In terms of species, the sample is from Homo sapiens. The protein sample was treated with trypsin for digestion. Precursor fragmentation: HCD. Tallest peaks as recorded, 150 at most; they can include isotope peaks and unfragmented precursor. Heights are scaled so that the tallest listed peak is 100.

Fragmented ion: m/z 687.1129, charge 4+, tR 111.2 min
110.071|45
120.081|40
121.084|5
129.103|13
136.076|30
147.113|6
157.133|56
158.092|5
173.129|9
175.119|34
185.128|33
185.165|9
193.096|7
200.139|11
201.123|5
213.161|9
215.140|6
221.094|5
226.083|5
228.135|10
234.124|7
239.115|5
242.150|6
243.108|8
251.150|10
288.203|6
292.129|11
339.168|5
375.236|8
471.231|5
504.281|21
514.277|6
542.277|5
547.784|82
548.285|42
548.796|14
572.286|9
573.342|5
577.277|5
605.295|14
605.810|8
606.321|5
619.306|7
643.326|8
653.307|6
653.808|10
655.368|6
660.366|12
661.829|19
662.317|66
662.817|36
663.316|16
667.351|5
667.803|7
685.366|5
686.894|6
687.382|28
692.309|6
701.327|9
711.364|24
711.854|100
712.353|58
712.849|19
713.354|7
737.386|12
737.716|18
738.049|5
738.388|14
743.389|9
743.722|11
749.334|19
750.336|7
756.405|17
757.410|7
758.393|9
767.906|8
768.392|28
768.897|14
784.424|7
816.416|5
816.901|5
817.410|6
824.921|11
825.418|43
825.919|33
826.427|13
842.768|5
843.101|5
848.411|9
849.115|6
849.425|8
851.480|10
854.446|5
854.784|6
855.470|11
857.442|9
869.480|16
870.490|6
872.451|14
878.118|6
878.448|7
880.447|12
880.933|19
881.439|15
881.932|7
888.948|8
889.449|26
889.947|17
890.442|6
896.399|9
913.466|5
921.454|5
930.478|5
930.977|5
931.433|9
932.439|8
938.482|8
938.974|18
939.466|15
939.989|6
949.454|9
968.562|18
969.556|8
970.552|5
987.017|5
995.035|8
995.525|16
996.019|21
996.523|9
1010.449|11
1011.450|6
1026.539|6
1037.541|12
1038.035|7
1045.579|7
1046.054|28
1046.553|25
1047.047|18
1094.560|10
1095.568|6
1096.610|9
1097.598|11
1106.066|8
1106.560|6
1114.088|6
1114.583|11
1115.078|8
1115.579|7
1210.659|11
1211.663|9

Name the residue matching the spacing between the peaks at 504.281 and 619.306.
The gap is 115.025, which matches aspartate (D), residue mass 115.027.

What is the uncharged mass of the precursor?
2744.422 Da. Working: subtract the proton mass 1.00728 from the m/z, then multiply by 4.

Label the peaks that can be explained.
mz,ion
110.07,imm. H
136.08,imm. Y
157.13,a2
158.09,y1-NH3
173.13,internal TV-CO
175.12,y1
185.13,b2
185.17,internal LV-CO
193.10,internal GY-CO
200.14,internal VQ-CO
201.12,internal TV
213.16,internal LV
215.14,internal TL
221.09,internal GY
228.14,internal VQ
239.12,internal HT
242.15,b3
243.11,internal QN
251.15,internal LH
292.13,internal AGY
375.24,y3
504.28,y4
547.78,y9^2+
548.29,y9^2+ isotope
605.30,y10^2+
619.31,y5
653.31,y11-H2O^2+
653.81,y11-NH3^2+
655.37,b6
662.32,y11^2+
662.82,y11^2+ isotope
663.32,y11^2+ 2nd isotope
711.85,y12^2+
712.35,y12^2+ isotope
712.85,y12^2+ 2nd isotope
713.35,y12^2+ 3rd isotope
738.39,b7-H2O
743.39,y19^3+
743.72,y19^3+ isotope
756.41,b7
757.41,b7 isotope
758.39,y6-NH3
768.39,y13^2+
768.90,y13^2+ isotope
816.42,y14-H2O^2+
816.90,y14-NH3^2+
817.41,y14-NH3^2+ isotope
825.42,y14^2+
825.92,y14^2+ isotope
826.43,y14^2+ 2nd isotope
851.48,b8-H2O
854.45,y22^3+
854.78,y22^3+ isotope
857.44,y7-NH3
869.48,b8
870.49,b8 isotope
878.12,y23^3+
878.45,y23^3+ isotope
880.45,y15-H2O^2+
880.93,y15-NH3^2+
881.44,y15-NH3^2+ isotope
889.45,y15^2+
889.95,y15^2+ isotope
890.44,y15^2+ 2nd isotope
930.48,y16-NH3^2+
930.98,y16-NH3^2+ isotope
938.97,y16^2+
968.56,b9
987.02,y17-NH3^2+
995.53,y17^2+
996.02,y17^2+ isotope
996.52,y17^2+ 2nd isotope
1037.54,y8
1046.05,y18^2+
1046.55,y18^2+ isotope
1047.05,y18^2+ 2nd isotope
1094.56,y9
1095.57,y9 isotope
1096.61,b10
1106.07,y19-NH3^2+
1106.56,y19-NH3^2+ isotope
1114.58,y19^2+
1115.08,y19^2+ isotope
1115.58,y19^2+ 2nd isotope
1210.66,b11
1211.66,b11 isotope

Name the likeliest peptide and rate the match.
LAGYLHTLVQNLVNN(deam)GYVRDETVR
Confidence in the match: confident

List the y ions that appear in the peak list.
y1, y3, y4, y5, y8, y9, y10, y11, y12, y13, y14, y15, y16, y17, y18, y19, y22 and y23.

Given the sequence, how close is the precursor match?
Using the theoretical m/z of 687.1134, one obtains an error of -0.8 ppm.